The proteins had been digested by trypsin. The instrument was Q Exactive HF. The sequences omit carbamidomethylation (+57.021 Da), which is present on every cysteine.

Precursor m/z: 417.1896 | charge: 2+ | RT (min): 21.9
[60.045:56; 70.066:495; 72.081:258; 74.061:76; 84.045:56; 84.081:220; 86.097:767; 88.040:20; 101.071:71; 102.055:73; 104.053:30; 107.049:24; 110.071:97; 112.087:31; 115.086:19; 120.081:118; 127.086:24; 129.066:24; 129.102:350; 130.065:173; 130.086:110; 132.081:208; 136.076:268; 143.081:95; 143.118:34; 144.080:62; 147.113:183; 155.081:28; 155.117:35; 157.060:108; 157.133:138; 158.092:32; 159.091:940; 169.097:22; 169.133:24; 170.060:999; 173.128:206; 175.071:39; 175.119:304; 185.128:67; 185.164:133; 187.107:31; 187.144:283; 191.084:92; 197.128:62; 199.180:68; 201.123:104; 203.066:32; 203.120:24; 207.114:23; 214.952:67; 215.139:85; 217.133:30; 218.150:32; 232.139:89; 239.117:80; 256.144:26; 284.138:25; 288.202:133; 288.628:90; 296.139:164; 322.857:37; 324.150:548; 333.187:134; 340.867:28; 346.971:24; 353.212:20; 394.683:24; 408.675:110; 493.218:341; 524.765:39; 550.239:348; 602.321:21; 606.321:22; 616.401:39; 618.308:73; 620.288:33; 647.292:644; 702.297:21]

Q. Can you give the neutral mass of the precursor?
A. Taking the proton mass 1.00728 off the m/z and then multiplying by 2 gives 832.365 Da.

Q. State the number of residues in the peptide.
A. A total of 7 residues.

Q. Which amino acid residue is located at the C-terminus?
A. Arginine, i.e. R.

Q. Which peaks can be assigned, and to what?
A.
- y1 +R, 175.119
- y2 +G, 232.139
- y3 +T, 333.187
- y4 +C, 493.218
- y5 +G, 550.239
- y6 +P, 647.292
- y6^2, 324.150
- b2 +WP, 284.138
- y1-17, 158.092
- a2, 256.144
- precursor-17^2, 408.675
- Imm-P, 70.066
- Imm-T, 74.061
- Imm-R-17, 112.087
- Imm-W, 159.091

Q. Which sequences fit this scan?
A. WPGCTGR
ID confidence: 0.99

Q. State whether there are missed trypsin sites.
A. Missed sites: 0.